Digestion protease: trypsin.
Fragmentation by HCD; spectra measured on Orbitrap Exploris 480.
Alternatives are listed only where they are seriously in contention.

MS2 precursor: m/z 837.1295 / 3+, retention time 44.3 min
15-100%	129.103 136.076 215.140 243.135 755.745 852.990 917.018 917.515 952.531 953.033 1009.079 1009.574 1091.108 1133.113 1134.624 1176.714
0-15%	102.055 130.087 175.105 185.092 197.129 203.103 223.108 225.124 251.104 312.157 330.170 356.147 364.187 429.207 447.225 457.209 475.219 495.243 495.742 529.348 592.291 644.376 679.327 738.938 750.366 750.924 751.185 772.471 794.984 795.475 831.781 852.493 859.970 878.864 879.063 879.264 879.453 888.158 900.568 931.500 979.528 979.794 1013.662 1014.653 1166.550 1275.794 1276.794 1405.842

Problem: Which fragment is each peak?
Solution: 102.055 = a1; 136.076 = imm. Y; 215.140 = a2; 225.124 = b2-H2O; 243.135 = b2; 312.157 = b3-H2O; 330.170 = b3; 364.187 = int LSY; 475.219 = b4-H2O; 529.348 = y5; 644.376 = y6; 772.471 = y7; 794.984 = y14^2; 852.493 = y15^2; 852.990 = y15^2 M+1; 900.568 = y8; 917.018 = y16^2; 952.531 = y17^2; 1009.079 = y18^2; 1013.662 = y9; 1176.714 = y10; 1275.794 = y11; 1276.794 = y11 M+1

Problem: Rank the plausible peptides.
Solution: ELSYLAEDLAEVYIKKDLAAVR
Estimated confidence: 0.99